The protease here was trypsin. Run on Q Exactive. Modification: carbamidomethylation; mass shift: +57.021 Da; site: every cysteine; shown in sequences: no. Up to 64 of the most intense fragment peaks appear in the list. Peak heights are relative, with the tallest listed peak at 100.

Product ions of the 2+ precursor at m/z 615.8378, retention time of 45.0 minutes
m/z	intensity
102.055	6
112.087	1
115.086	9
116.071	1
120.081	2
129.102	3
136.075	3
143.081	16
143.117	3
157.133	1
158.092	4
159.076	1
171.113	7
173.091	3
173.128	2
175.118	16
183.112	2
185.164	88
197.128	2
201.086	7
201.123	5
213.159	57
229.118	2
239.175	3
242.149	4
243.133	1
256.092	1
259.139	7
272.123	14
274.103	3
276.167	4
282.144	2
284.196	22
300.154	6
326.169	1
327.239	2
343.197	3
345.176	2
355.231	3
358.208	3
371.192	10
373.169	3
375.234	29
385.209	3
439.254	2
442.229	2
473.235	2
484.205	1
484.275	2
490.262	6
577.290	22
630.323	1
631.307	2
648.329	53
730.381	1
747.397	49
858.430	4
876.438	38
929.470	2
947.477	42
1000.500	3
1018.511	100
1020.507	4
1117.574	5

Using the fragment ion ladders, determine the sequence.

Converting the precursor at m/z 615.8378 (2+) to neutral mass gives 1229.661 Da.

y-ion series, C-terminus onward, starting at 19.018 (water plus a proton):
y1 175.118: +156.100 = R
y2 276.167: +101.049 = T
y3 375.234: +99.067 = V
y4 490.262: +115.028 = D
y5 577.290: +87.028 = S
y6 648.329: +71.039 = A
y7 747.397: +99.068 = V
y8 876.438: +129.041 = E
y9 947.477: +71.039 = A
y10 1018.511: +71.034 = A
y11 1117.574: +99.063 = V
Beyond the last y ion, up to the whole peptide (MH+): 113.09 = L/I

b ions read from the N-terminal end; the starting point is a proton (1.007):
b2 213.159: +212.152 = a gap that could be L/I + V
b3 284.196: +71.037 = A
b4 355.231: +71.035 = A
b5 484.275: +129.044 = E

matched_peptide = LVAAEVASDVTR; calculated_mass = 1229.662 Da. These steps cannot tell L from I.

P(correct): 99%
Fragment matches: 102.055: imm E, 112.087: imm R-17, 115.086: int(AA-28), 143.081: int(AA), 143.117: int(VA-28), 158.092: y1-17, 159.076: int(AS), 171.113: int(VA), 173.091: int(AE-28), 173.128: int(VT-28), 175.118: y1, 183.112: int(VT-18), 185.164: a2, 201.086: int(AE), 201.123: int(VT), 213.159: b2, 229.118: int(EV), 242.149: int(VAA), 256.092: int(ASD-18), 259.139: y2-17, 272.123: int(AAE), 274.103: int(ASD), 276.167: y2, 282.144: int(AEV-18), 284.196: b3, 300.154: int(AEV), 327.239: a4, 355.231: b4, 358.208: y3-17, 371.192: int(VAAE), 373.169: int(VASD), 375.234: y3, 473.235: y4-17, 484.275: b5, 490.262: y4, 577.290: y5, 630.323: y6-18, 631.307: y6-17, 648.329: y6, 747.397: y7, 858.430: y8-18, 876.438: y8, 929.470: y9-18, 947.477: y9, 1000.500: y10-18, 1018.511: y10, 1117.574: y11